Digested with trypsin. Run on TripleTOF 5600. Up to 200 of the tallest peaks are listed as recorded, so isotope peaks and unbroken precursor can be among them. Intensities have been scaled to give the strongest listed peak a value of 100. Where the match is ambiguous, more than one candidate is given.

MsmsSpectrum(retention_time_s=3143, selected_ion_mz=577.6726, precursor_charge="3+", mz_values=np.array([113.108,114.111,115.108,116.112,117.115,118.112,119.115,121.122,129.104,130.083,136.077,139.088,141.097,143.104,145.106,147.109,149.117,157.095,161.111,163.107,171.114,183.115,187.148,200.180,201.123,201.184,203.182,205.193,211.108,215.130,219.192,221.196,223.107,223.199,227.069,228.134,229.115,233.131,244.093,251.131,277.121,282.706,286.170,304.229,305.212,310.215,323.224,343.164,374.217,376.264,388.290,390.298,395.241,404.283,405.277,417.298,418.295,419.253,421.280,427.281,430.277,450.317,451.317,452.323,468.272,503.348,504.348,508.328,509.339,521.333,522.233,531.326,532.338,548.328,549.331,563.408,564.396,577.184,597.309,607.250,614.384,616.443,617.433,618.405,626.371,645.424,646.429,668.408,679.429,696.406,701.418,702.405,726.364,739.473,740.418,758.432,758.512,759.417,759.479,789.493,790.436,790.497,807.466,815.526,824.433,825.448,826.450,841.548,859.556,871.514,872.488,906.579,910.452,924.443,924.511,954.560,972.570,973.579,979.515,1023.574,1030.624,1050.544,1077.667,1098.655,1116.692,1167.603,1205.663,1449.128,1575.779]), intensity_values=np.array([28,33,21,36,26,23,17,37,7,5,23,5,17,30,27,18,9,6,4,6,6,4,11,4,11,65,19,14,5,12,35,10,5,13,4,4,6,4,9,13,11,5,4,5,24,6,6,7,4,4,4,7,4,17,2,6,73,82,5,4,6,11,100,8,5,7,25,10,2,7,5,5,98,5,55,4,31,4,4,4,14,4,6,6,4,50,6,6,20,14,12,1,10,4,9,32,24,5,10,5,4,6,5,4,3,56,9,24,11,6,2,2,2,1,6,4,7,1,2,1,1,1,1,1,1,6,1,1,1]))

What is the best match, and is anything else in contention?
[iTRAQ8plex]-IMFEVQDLK[iTRAQ8plex], 99%

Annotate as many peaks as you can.
y1 451.317
b1 418.295
b4 825.448
b2 549.331
reporter 121.122
reporter 116.112
reporter 114.111
y2 564.396
reporter 113.108
reporter 117.115
whole tag 305.212
reporter 118.112
reporter 115.108
y3 679.429
reporter 119.115
b3 696.406
b4 13C 826.450
y1 13C 452.323
a1 390.298
a2 521.333
a3 668.408
b5 924.511
b7 1167.603
b2-18 531.326
y2^2+ 282.706
y4-18^2+ 395.241

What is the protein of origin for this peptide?
Cytoplasmic dynein 1 heavy chain 1 (DYNC1H1, Q14204), residues 2341 to 2349.

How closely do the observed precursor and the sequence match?
The calculated value is m/z 577.6705, and the resulting error is +3.6 ppm.